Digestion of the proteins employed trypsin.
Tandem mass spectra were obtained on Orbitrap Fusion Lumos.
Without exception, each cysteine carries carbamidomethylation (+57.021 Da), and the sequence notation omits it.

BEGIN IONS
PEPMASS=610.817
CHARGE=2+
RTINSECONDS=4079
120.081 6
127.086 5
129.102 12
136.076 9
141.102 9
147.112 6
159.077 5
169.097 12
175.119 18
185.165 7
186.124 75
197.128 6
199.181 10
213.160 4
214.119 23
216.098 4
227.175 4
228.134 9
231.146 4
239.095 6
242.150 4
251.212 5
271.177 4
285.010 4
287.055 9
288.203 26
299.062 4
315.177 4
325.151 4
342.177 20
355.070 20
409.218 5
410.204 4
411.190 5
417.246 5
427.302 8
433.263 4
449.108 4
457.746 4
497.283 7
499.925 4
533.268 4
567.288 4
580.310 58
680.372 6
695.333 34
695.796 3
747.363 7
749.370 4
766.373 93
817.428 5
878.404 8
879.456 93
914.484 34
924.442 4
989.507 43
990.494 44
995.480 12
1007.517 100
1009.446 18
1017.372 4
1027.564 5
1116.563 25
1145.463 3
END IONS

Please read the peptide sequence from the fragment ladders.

The 2+ precursor at m/z 610.817 corresponds to a neutral mass of 1219.619 Da.

For the y series, read from the C-terminus and start from water plus a proton (19.018):
y1 175.119: +156.101 = R
y2 288.203: +113.084 = L/I
y3 417.246: +129.043 = E
y4 580.310: +163.064 = Y
y5 695.333: +115.023 = D
y6 766.373: +71.040 = A
y7 879.456: +113.083 = L/I
y8 1007.517: +128.061 = Q
Between the last y ion and the whole peptide (MH+): 213.11 = possibly G + R, or N + V

Take a proton (1.007) as the start and read the b series from the N-terminus:
b2 214.119: +213.112 = possibly G + R, or N + V
b3 342.177: +128.058 = Q

Partial sequence: [213.112 Da]QLADYELR. Any L could be I.

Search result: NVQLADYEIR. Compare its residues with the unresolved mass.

Gap 213.112 -> NV (213.111)
Its calculated mass is 1219.620 Da, and the precursor gives 1219.619.

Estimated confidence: 99%
Matched peaks:
immonium Y: 136.076
y(1): 175.119
a(2): 186.124
b(2): 214.119
int. VQ: 228.134
int. QL: 242.150
y(2)-NH3: 271.177
y(2): 288.203
b(3)-NH3: 325.151
b(3): 342.177
y(3): 417.246
y(4): 580.310
y(5): 695.333
y(6): 766.373
y(7): 879.456
y(8)-H2O: 989.507
y(8)-NH3: 990.494
y(8): 1007.517